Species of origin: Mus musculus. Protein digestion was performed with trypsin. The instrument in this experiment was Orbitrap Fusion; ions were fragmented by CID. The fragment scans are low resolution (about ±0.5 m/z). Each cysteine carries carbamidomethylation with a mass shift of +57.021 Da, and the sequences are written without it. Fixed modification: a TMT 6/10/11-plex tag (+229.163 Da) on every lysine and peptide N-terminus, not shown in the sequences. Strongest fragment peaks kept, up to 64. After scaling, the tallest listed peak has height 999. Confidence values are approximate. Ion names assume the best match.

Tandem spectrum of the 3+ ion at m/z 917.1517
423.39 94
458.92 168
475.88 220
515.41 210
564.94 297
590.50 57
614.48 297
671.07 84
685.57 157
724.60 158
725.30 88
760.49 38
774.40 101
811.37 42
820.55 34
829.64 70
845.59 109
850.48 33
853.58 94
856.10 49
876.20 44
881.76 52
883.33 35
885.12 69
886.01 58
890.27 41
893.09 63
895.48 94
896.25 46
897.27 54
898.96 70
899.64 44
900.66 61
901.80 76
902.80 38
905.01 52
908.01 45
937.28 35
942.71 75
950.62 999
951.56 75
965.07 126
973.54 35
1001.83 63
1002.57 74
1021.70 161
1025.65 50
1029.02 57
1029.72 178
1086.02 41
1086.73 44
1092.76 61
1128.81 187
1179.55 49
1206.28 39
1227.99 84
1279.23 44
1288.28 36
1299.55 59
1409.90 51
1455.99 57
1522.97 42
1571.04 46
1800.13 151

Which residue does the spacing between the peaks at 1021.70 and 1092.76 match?
Observed difference: 71.06. Matching residue: alanine (A). Residue mass: 71.04.

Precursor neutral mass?
Multiplying (m/z − 1.00728) by 3 gives a neutral mass of 2748.433 Da.

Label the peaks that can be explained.
685.57 [y(5)], 853.58 [y(7)], 950.62 [y(8)], 475.88 [y(8)²⁺], 1021.70 [y(9)], 1092.76 [y(10)], 590.50 [y(11)²⁺], 1409.90 [y(13)], 1522.97 [y(14)], 845.59 [b(7)], 458.92 [b(8)²⁺], 1029.72 [b(9)], 515.41 [b(9)²⁺], 1128.81 [b(10)], 564.94 [b(10)²⁺], 1227.99 [b(11)], 614.48 [b(11)²⁺], 671.07 [b(12)²⁺], 1455.99 [b(13)], 1571.04 [b(14)], 829.64 [b(15)²⁺], 1800.13 [b(17)], 900.66 [b(17)²⁺], 1288.28 [b(24)²⁺], 820.55 [b(15)-H2O²⁺], 856.10 [b(16)-H2O²⁺], 423.39 [y(3)-H2O or b(7)²⁺], 951.56 [y(8) iso1]

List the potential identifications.
VSSAAEAAIVVLDDSAAPPAPFEHR, near certain

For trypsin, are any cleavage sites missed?
There are none.

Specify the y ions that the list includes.
y5, y7, y8, y9, y10, y11, y13 and y14.

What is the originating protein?
LOC633594 protein (Mylk3, B2RQL6), residues 452 to 476.